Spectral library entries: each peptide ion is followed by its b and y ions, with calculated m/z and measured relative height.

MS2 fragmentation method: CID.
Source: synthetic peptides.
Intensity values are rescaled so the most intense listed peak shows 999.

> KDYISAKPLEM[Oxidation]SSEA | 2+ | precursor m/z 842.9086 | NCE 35
244.129 48 b2
306.130 6 y3
393.162 17 y4
403.724 2 b7^2
407.193 49 b3
452.250 10 b8^2
504.239 19 y9^2
508.792 2 b9^2
520.277 199 b4
540.197 50 y5
573.314 7 b10^2
583.274 5 y11^2
607.309 88 b5
669.240 40 y6
678.346 397 b6
690.347 85 b12^2
721.348 13 y13^2
733.863 83 b13^2
778.861 19 y14^2
782.324 20 y7
798.385 728 b14^2
806.441 999 b7
879.376 835 y8
903.493 22 b8
1007.471 256 y9
1016.578 141 b9
1078.509 148 y10
1145.620 190 b10
1165.541 416 y11
1278.625 73 y12
1292.656 45 b11
1379.688 20 b12
1441.688 127 y13
1466.720 7 b13
1556.715 90 y14

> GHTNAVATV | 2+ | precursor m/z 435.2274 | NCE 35
118.086 1 y1
195.088 6 b2
219.134 330 y2
241.111 1 b5^2
290.171 220 y3
296.135 2 b3
326.164 25 b7^2
376.688 999 b8^2
389.239 36 y4
406.717 1 y8^2
410.178 7 b4
460.277 6 y5
481.215 59 b5
574.320 2 y6
580.284 440 b6
651.321 573 b7
675.367 3 y7
752.369 420 b8

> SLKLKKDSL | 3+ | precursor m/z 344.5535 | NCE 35
132.102 37 y1
165.113 3 b3^2
201.123 91 b2
219.134 45 y2
221.655 6 b4^2
285.702 32 b5^2
295.679 21 y5^2
329.218 751 b3
349.750 23 b6^2
352.221 26 y6^2
407.263 186 b7^2
416.269 999 y7^2
442.302 78 b4
450.779 166 b8^2
462.256 64 y4
472.811 463 y8^2
570.397 4 b5
590.351 30 y5
698.492 5 b6
703.435 29 y6
813.519 1 b7

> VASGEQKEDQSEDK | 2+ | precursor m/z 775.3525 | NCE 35
262.140 150 y2
315.166 11 b4
391.182 29 y3
444.209 6 b5
478.214 173 y4
536.749 10 b10^2
572.267 101 b6
580.265 13 b11^2
606.273 284 y5
646.784 150 y11^2
690.300 999 y12^2
700.362 20 b7
702.300 67 b13^2
721.300 307 y6
725.818 427 y13^2
829.405 129 b8
850.342 250 y7
944.432 600 b9
978.437 246 y8
1072.491 164 b10
1106.496 126 y9
1159.523 47 b11
1235.539 36 y10
1288.565 123 b12
1292.560 79 y11
1379.592 77 y12
1403.592 218 b13

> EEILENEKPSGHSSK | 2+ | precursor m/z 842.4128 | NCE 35
259.092 47 b2
321.177 91 y3
372.177 116 b3
414.222 7 y8^2
458.236 38 y4
485.261 42 b4
493.245 2 b8^2
515.257 40 y5
535.765 30 y10^2
541.772 2 b9^2
585.288 8 b10^2
600.286 47 y11^2
602.289 48 y6
614.303 105 b5
656.828 258 y12^2
682.328 88 b12^2
699.342 999 y7
713.370 238 y13^2
728.346 57 b6
769.360 142 b14^2
827.437 346 y8
857.389 97 b7
956.480 126 y9
985.484 49 b8
1070.522 346 y10
1082.536 8 b9
1169.568 8 b10
1199.565 217 y11
1226.590 14 b11
1312.649 87 y12
1363.649 92 b12
1425.733 17 y13
1450.681 27 b13
1537.713 8 b14

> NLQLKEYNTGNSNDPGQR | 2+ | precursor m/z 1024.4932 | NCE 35
303.178 1 y2
356.193 32 b3
360.199 4 y3
457.252 999 y4
469.277 34 b4
523.237 3 y10^2
572.279 18 y5
580.258 4 y11^2
581.299 2 b10^2
597.372 11 b5
638.320 2 b11^2
681.836 1 b12^2
686.322 17 y6
726.311 57 y13^2
726.414 57 b6
773.354 39 y7
790.358 13 y14^2
844.897 4 b15^2
846.900 49 y15^2
873.408 7 b16^2
887.397 22 y8
889.478 51 b7
910.930 29 y16^2
937.437 1 b17^2
944.418 70 y9
967.472 6 y17^2
1003.521 42 b8
1045.466 80 y10
1104.568 24 b9
1159.509 109 y11
1161.590 20 b10
1275.633 25 b11
1322.572 142 y12
1362.665 8 b12
1451.615 124 y13
1476.708 31 b13
1579.710 46 y14
1591.735 756 b14
1692.794 17 y15
1745.809 3 b16
1820.852 4 y16
1873.868 10 b17

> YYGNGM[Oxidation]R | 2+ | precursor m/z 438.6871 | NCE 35
175.119 27 y1
247.113 5 y4^2
275.624 2 y5^2
322.154 10 y2
327.134 245 b2
357.155 47 y6^2
379.176 51 y3
384.155 59 b3
493.219 43 y4
498.198 34 b4
550.240 999 y5
555.220 3 b5
702.255 4 b6
713.304 94 y6

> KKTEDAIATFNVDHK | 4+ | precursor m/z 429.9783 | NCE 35
120.086 6 b3^3
129.102 61 b2^2
142.589 7 y2^2
147.113 54 y1
163.101 1 b4^3
200.103 24 y3^2
201.443 25 b5^3
204.775 3 y5^3
225.122 20 b6^3
244.147 41 b4^2
249.637 140 y4^2
257.197 45 b2
284.172 634 y2
286.496 29 b8^3
306.659 431 y5^2
311.159 82 y8^3
337.179 154 b6^2
348.854 377 y9^3
358.245 97 b3
369.201 22 b10^3
380.193 664 y6^2
393.721 358 b7^2
399.199 880 y3
407.215 130 b11^3
429.240 1 b8^2
430.717 35 y7^2
440.238 56 b12^3
478.581 8 b13^3
479.764 512 b9^2
487.287 89 b4
487.572 89 y13^3
498.267 706 y4
553.298 252 b10^2
558.296 674 y10^2
602.314 266 b5
610.320 715 b11^2
612.310 999 y5
615.809 119 y11^2
673.352 165 b6
680.331 20 y12^2
717.367 115 b13^2
730.854 26 y13^2
759.378 233 y6
786.436 57 b7
857.473 31 b8
860.426 67 y7
931.463 37 y8
958.520 25 b9
1044.547 2 y9
1105.589 1 b10
1115.584 1 y10

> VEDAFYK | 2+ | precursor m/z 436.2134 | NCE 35
147.113 7 y1
229.118 290 b2
264.644 1 y4^2
310.176 21 y2
344.145 39 b3
386.679 9 y6^2
415.182 11 b4
457.245 26 y3
528.282 59 y4
562.251 11 b5
643.309 999 y5
725.314 16 b6
772.351 209 y6

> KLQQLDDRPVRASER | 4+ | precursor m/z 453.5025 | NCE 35
175.119 12 y1
196.100 1 y3^2
206.782 1 y5^3
231.619 1 y4^2
239.805 1 y6^3
242.186 4 b2
272.156 3 y7^3
306.197 1 b5^2
309.670 1 y5^2
324.190 126 y8^3
333.186 1 b8^3
359.204 1 y6^2
362.532 999 y9^3
370.245 5 b3
391.194 3 y3
398.559 6 b10^3
400.874 6 y10^3
407.730 23 y7^2
421.224 2 b7^2
438.569 8 y11^3
462.231 7 y4
474.272 1 b12^3
481.255 29 y12^3
485.781 22 y8^2
498.303 3 b4
499.275 3 b8^2
503.283 2 b13^3
523.941 155 y13^3
543.294 11 y9^2
546.297 21 b14^3
561.636 427 y14^3
597.336 2 b10^2
611.388 3 b5
657.350 1 y11^2
675.386 1 b11^2
721.379 1 y12^2
726.414 119 b6
785.408 1 y13^2
814.453 1 y7
841.441 3 b7

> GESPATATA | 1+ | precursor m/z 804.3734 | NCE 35
274.103 4 b3
363.187 37 y4
371.156 3 b4
434.225 6 y5
442.193 69 b5
531.277 718 y6
543.241 190 b6
614.278 999 b7
618.309 193 y7
715.326 813 b8

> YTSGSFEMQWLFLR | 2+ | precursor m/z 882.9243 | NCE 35
288.203 223 y2
352.150 18 b3
409.172 64 b4
435.271 779 y3
496.204 82 b5
497.271 68 y7^2
548.355 516 y4
561.792 77 y8^2
635.326 121 y9^2
643.272 205 b6
707.353 182 y11^2
734.435 912 y5
750.869 999 y12^2
772.315 221 b7
801.393 391 y13^2
862.493 696 y6
903.355 176 b8
993.534 888 y7
1031.414 500 b9
1122.576 913 y8
1217.493 229 b10
1269.645 641 y9
1330.577 570 b11
1356.677 173 y10
1413.698 179 y11
1477.646 177 b12
1500.730 303 y12
1590.730 224 b13
1601.778 32 y13

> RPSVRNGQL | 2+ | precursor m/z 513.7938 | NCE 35
220.634 3 b4^2
254.161 169 b2
294.167 20 y5^2
298.685 96 b5^2
317.182 16 y3
343.701 7 y6^2
355.706 197 b6^2
384.217 364 b7^2
387.217 51 y7^2
431.225 125 y4
435.743 609 y8^2
440.262 424 b4
587.326 40 y5
596.363 96 b5
686.394 50 y6
710.406 17 b6
767.427 45 b7
773.426 184 y7
870.479 999 y8

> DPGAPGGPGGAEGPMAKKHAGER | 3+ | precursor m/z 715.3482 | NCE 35
213.087 19 b2
270.108 76 b3
285.143 3 y5^2
304.162 1 y2
341.146 186 b4
349.191 3 y6^2
361.183 3 y3
413.238 2 y7^2
432.220 6 y4
438.198 6 b5
448.757 2 y8^2
495.220 7 b6
514.277 2 y9^2
552.241 12 b7
562.803 3 y10^2
569.279 21 y5
591.314 33 y11^2
649.294 5 b8
655.835 9 y12^2
691.354 10 y13^2
697.374 26 y6
706.315 17 b9
719.865 4 y14^2
724.335 2 b17^2
748.375 5 y15^2
763.337 2 b10
788.383 8 b18^2
796.902 73 y16^2
825.412 59 y17^2
825.469 59 y7
834.374 2 b11
853.923 64 y18^2
892.431 2 b20^2
896.506 6 y8
902.450 999 y19^2
937.968 28 y20^2
963.417 8 b12
966.479 48 y21^2
985.463 14 b22^2
1015.005 2 y22^2
1020.438 1 b13
1027.547 1 y9
1117.491 1 b14
1124.599 1 y10
1181.621 7 y11
1248.531 1 b15
1310.663 1 y12
1319.568 1 b16
1381.700 1 y13
1447.663 1 b17
1495.743 1 y15